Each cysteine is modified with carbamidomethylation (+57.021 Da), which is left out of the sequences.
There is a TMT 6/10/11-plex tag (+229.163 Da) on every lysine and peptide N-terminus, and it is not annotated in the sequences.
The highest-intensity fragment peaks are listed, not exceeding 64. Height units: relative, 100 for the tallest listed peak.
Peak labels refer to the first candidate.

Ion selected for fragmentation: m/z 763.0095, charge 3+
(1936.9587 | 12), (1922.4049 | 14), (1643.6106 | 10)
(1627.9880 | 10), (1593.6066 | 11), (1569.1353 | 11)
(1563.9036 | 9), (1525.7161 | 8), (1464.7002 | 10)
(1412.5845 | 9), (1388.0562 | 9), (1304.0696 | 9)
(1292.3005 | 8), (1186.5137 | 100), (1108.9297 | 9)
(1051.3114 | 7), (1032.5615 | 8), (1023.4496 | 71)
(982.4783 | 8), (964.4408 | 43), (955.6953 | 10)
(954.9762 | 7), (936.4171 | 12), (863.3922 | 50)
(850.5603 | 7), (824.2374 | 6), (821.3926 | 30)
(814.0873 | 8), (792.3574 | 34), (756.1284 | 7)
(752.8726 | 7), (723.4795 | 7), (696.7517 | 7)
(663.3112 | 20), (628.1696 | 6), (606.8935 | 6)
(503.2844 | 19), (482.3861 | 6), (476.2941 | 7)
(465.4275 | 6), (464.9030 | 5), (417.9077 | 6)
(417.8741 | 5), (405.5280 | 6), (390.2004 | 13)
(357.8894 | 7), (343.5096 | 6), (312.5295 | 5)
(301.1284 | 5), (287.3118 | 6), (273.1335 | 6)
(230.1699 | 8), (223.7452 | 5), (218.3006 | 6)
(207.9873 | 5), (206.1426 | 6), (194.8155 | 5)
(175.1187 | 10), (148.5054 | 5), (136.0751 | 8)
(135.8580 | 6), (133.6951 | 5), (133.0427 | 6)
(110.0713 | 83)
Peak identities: y1 (175.1187), y7 (821.3926), y8 (936.4171), y9 (1023.4496), y10 (1186.5137), b1 (390.2004), b2 (503.2844), b3 (663.3112), b4 (792.3574), b5 (863.3922), b6 (964.4408), int HY-CO (273.1335), int HY (301.1284), Imm-H (110.0713), Imm-C(cam) (133.0427), Imm-Y (136.0751), tag ion (230.1699)
Peptide matches: {"CLCEATHYSDSSACQLR": 0.99}
Formula: C89[13C]4H148N27[15N]O33S3; Mass error: +1.6 ppm; Cleavages seen: 11 of 16; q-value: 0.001; Source protein: Uncharacterized protein (MGAL_10B078613, A0A8B6G4D9); Protein's organism: Mytilus galloprovincialis

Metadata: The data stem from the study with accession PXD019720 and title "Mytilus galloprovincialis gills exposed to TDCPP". Sample origin: Mytilus galloprovincialis. Experimental condition: run type: fraction series; material: gills; mixed conditions: control, solvent control (acetone) and TDCPP 10 µg/L at 7 and 28 days; extract: high pH reversed-phase peptide fraction; fraction: fraction 7. Protein cleavage by trypsin. Measured on LTQ Orbitrap Elite.